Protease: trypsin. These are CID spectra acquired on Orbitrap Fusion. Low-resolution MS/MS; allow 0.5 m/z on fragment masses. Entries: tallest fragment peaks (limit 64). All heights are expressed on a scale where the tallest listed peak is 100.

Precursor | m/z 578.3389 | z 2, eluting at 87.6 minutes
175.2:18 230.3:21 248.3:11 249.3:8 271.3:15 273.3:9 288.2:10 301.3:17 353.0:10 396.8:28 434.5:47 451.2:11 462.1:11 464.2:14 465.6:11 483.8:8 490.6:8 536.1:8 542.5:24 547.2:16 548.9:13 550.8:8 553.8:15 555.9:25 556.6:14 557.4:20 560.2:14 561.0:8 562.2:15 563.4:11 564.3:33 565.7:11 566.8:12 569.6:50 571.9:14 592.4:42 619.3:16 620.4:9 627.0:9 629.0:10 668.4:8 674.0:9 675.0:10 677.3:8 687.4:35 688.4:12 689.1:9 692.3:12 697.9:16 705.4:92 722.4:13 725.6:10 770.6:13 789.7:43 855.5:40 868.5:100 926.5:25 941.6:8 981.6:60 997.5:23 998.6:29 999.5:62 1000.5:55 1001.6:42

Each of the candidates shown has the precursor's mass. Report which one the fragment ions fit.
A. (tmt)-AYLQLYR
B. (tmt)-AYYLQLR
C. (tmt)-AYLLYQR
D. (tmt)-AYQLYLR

(tmt)-AYQLYLR, option D. Series b and y, matched ions: 8 for A, 9 for B, 6 for C and 12 for D.

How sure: 99%
Fragment annotation: 868.5 b5, 705.4 b4, 981.6 b6, 569.6 parent-H2O^2+, 592.4 b3, 855.5 y6, 687.4 b4-H2O, 564.3 y4, 175.2 y1, 301.3 b1, 464.2 b2, 692.3 y5, 688.4 b4-H2O 13C, 451.2 y3, 288.2 y2, 273.3 a1